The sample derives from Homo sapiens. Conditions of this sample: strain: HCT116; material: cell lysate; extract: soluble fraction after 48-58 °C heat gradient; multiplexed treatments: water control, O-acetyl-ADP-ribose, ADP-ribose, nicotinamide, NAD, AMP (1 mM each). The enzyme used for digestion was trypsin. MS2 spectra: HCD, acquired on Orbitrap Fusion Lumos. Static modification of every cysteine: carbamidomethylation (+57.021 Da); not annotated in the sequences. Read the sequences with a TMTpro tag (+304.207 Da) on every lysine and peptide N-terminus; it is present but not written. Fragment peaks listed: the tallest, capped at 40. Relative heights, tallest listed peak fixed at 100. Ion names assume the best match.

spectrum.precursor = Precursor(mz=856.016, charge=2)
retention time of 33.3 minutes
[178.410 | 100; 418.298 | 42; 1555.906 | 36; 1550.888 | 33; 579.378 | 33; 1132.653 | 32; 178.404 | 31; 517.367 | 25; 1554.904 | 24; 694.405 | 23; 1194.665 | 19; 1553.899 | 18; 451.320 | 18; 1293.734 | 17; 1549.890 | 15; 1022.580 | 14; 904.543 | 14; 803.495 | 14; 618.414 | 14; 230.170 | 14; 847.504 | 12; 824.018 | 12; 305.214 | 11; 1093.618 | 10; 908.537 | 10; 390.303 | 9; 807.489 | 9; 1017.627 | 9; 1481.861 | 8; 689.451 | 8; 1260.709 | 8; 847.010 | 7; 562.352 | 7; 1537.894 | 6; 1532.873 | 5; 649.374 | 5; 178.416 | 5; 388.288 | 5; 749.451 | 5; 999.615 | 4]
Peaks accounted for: 451.320 -> y1; 579.378 -> y2; 694.405 -> y3; 807.489 -> y4; 908.537 -> y5; 1022.580 -> y6; 1093.618 -> y7; 1194.665 -> y8; 1293.734 -> y9; 418.298 -> b1; 517.367 -> b2; 618.414 -> b3; 689.451 -> b4; 803.495 -> b5; 904.543 -> b6; 1017.627 -> b7; 1132.653 -> b8; 1260.709 -> b9; 562.352 -> y2-NH3; 999.615 -> b7-H2O; 390.303 -> a1; 847.010 -> p-H2O 2+; 847.504 -> p-NH3 2+; 305.214 -> tag ion
Sequences that fit: {"LVTANTIDQK": "confident, 99%"}
PTMs: only the fixed ones
Explained intensity: 53%
Cleavages seen: 9 of 9
From protein: Lymphoid-specific helicase (HELLS, Q9NRZ9)
Protein's organism: Homo sapiens
Order not fixed by the main ion series: none